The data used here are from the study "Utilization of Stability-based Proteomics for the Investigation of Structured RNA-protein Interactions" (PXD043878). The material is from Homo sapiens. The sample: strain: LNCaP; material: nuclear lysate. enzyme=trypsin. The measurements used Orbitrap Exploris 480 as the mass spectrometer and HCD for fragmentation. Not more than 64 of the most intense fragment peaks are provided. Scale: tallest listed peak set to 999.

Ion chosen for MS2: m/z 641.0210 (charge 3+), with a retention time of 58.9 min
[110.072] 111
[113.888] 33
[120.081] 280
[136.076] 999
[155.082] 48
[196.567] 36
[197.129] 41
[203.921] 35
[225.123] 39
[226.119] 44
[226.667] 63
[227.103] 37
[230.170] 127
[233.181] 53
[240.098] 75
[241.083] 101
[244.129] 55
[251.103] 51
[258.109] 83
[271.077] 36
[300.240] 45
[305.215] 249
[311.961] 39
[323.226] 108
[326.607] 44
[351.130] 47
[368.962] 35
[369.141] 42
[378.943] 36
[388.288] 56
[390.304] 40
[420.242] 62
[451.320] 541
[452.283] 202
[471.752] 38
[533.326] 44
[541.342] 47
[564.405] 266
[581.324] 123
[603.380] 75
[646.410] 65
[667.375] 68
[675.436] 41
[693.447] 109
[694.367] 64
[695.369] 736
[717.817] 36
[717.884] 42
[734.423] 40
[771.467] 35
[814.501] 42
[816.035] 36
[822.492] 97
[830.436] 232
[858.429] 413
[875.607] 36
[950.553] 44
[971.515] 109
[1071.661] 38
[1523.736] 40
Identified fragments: 451.32 (y1), 564.41 (y2), 693.45 (y3), 822.49 (y4), 950.55 (y5), 452.28 (b1), 581.32 (b2), 695.37 (b3), 858.43 (b4), 971.52 (b5), 675.44 (y3-H2O), 667.38 (a3), 830.44 (a4), 240.10 (internal-QE-H2O), 258.11 (internal-QE), 120.08 (immonium F), 136.08 (immonium Y), 305.22 (whole tag)
Ranking:
1. (+304.21)-FENYLQEELK(+304.21) (confident, 99%)
Chemical formula: C76[13C]14H139N15[15N]4O26
Precursor error: -4.1 ppm
Protein: Septin-8 (SEPTIN8, Q92599)
Taxon: Homo sapiens
Order taken from the database: none